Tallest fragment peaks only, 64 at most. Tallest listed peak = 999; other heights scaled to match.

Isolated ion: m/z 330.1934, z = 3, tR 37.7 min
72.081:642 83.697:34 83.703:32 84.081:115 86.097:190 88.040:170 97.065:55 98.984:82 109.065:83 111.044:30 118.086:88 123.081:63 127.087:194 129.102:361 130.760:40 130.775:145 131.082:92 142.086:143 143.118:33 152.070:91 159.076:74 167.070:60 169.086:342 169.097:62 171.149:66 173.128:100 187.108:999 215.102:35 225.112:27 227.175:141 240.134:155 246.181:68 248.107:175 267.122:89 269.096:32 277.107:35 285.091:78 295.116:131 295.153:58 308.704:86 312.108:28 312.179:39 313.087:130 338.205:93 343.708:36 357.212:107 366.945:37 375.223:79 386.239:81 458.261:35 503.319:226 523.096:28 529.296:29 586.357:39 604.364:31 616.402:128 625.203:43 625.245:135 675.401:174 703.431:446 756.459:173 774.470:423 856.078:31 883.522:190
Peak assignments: 118.09 [y1 +V] | 246.18 [y2 +K] | 375.22 [y3 +E] | 503.32 [y4 +K] | 616.40 [y5 +I] | 308.70 [y5^2] | 703.43 [y6 +S] | 774.47 [y7 +A] | 215.10 [b2 +DV] | 357.21 [y3-18] | 343.71 [y6-17^2] | 756.46 [y7-18] | 88.04 [a1] | 187.11 [a2] | 131.08 [int(AS-28)] | 159.08 [int(AS)] | 386.24 [int(KEK)] | 458.26 [int(SIKE)] | 72.08 [imm(V)] | 84.08 [imm(K-17)] | 86.10 [imm(L/I)]
ID: DVASIKEKV [confident, 99%]
Mods: none
Molecular formula: C43H77N11O15
Calculated monoisotopic mass: 987.5601 Da
Mass error: -1.7 ppm
Intensity explained: 52%
Cleavages seen: 7 of 8
Taxon: Homo sapiens
Observed mass: 987.558 Da

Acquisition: The sample analysed here came from Homo sapiens. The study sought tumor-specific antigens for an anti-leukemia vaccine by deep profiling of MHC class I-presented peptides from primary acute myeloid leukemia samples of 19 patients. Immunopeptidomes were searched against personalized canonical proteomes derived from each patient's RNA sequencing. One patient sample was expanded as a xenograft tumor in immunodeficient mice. Recorded for this sample: material: leukemic blasts; clinical group: acute myeloid leukemia; extract: MHC class I peptides. Protease treatment was omitted before the peptides were measured. Data acquired on Q Exactive HF.